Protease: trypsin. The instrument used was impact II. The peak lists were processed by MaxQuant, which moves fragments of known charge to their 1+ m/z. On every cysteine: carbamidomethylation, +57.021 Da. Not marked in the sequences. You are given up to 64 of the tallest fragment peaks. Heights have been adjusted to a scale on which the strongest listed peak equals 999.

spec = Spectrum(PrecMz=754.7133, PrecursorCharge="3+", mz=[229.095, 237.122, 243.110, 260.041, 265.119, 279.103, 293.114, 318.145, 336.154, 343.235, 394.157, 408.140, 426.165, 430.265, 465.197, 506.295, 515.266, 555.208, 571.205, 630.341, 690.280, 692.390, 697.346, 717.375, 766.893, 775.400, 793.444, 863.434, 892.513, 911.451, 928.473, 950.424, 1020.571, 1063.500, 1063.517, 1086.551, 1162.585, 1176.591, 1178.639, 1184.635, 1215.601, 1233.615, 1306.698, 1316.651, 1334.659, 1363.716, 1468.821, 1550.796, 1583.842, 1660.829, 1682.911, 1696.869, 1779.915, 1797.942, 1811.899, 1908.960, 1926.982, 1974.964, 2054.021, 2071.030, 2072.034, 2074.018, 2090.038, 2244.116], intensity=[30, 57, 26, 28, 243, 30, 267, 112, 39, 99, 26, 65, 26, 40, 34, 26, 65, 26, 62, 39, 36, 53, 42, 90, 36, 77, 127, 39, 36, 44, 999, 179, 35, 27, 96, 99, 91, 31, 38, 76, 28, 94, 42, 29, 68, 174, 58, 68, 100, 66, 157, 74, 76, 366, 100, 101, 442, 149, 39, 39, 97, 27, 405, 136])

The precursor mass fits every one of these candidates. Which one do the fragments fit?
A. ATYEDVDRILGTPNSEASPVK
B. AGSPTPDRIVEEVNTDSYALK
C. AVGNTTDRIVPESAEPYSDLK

Candidate A.

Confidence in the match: 0.99
Explained peaks: y3 at 343.24; y4 at 430.27; y6 at 630.34; y7 at 717.38; y9 at 928.47; y10(2+) at 515.27; y11 at 1086.55; y14 at 1468.82; y15 at 1583.84; y16 at 1682.91; y17 at 1797.94; y18 at 1926.98; y19 at 2090.04; b3 at 336.15; b4 at 465.20; b8 at 950.42; b9 at 1063.50; b10 at 1176.59; b11 at 1233.62; b12 at 1334.66; y9-17 at 911.45; y17-18 at 1779.92; y18-18 at 1908.96; y19-18 at 2072.03; b3-18 at 318.15; b11-18 at 1215.60; b12-18 at 1316.65; int(TY-28) at 237.12; int(TY) at 265.12; int(YE) at 293.11; int(YED) at 408.14